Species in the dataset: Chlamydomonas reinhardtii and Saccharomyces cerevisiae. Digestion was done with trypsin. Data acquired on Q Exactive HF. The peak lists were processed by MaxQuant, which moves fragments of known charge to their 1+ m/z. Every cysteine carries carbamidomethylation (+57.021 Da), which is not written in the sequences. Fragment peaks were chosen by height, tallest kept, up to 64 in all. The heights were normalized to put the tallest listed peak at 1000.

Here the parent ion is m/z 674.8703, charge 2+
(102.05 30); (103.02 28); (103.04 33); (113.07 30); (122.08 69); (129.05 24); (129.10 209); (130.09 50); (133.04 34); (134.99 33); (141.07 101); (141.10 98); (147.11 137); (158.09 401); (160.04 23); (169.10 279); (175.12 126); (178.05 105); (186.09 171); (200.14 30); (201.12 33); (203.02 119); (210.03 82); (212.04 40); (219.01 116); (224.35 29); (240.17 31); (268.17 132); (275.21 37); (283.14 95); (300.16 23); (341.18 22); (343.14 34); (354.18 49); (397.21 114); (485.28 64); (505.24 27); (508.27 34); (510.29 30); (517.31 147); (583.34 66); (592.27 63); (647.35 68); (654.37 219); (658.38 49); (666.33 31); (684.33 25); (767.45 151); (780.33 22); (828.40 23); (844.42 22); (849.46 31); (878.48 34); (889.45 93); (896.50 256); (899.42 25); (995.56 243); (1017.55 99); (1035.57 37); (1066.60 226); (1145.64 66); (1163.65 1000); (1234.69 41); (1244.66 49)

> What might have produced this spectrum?
1. NAPAVELHGNAKK 0.99

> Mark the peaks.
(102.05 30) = Imm-E; (103.02 28) = ?; (103.04 33) = ?; (113.07 30) = ?; (122.08 69) = ?; (129.05 24) = ?; (129.10 209) = y1-H2O; (130.09 50) = y1-NH3; (133.04 34) = ?; (134.99 33) = ?; (141.07 101) = ?; (141.10 98) = AP-CO internal; (147.11 137) = y1; (158.09 401) = a2; (160.04 23) = ?; (169.10 279) = AP internal; (175.12 126) = ?; (178.05 105) = ?; (186.09 171) = b2; (200.14 30) = AK internal; (201.12 33) = ?; (203.02 119) = ?; (210.03 82) = ?; (212.04 40) = ?; (219.01 116) = ?; (224.35 29) = ?; (240.17 31) = ?; (268.17 132) = PAV internal; (275.21 37) = y2; (283.14 95) = b3; (300.16 23) = ?; (341.18 22) = ?; (343.14 34) = ?; (354.18 49) = b4; (397.21 114) = PAVE internal; (485.28 64) = ?; (505.24 27) = ?; (508.27 34) = ?; (510.29 30) = PAVEL internal; (517.31 147) = y5; (583.34 66) = ?; (592.27 63) = ?; (647.35 68) = PAVELH internal; (654.37 219) = y6; (658.38 49) = ?; (666.33 31) = ?; (684.33 25) = ?; (767.45 151) = y7; (780.33 22) = ?; (828.40 23) = ?; (844.42 22) = ?; (849.46 31) = ?; (878.48 34) = y8-H2O; (889.45 93) = b9; (896.50 256) = y8; (899.42 25) = ?; (995.56 243) = y9; (1017.55 99) = ?; (1035.57 37) = ?; (1066.60 226) = y10; (1145.64 66) = y11-H2O; (1163.65 1000) = y11; (1234.69 41) = y12; (1244.66 49) = ?

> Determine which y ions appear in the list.
y1, y2, y5, y6, y7, y8, y9, y10, y11 and y12.